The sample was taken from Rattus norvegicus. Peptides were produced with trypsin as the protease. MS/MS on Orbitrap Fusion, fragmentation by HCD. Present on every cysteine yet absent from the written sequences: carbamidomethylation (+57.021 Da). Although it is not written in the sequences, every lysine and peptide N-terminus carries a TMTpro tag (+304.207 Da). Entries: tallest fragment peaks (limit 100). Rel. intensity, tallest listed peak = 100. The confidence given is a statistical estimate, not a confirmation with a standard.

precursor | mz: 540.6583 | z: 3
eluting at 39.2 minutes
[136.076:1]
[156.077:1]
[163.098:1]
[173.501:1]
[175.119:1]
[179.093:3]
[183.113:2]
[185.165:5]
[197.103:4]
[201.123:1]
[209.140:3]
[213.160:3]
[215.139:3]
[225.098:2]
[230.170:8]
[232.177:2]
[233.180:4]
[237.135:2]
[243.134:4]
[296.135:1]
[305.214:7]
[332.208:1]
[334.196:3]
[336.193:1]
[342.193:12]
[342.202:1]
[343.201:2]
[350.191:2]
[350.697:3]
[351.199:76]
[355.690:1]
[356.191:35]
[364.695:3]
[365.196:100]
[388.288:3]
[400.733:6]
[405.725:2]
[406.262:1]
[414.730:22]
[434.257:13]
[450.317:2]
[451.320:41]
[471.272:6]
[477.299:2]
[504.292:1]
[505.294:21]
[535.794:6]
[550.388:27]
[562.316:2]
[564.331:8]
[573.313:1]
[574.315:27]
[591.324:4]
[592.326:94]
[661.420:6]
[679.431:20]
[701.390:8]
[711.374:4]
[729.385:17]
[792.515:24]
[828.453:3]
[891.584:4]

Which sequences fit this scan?
EASHVLEVK [0.99]

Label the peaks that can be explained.
b4²⁺ (365.20), b3 (592.33), y1 (451.32), b4-H2O²⁺ (356.19), b3-H2O (574.32), y2 (550.39), y4 (792.52), b5²⁺ (414.73), b2 (505.29), y3 (679.43), b4 (729.39), b1 (434.26), a3 (564.33), a4 (701.39), cleaved tag (305.21), y3-H2O (661.42), b6²⁺ (471.27), b7²⁺ (535.79), internal VL-CO (185.17), internal LE (243.13), internal SH-CO (197.10), y5 (891.58), b4-H2O (711.37), internal VL (213.16), b5 (828.45), internal HV-CO (209.14), internal LE-CO (215.14), internal HV (237.14), a2 (477.30), internal SH (225.10), b5-H2O²⁺ (405.73), a1 (406.26), internal ASH (296.14), internal VLE (342.20)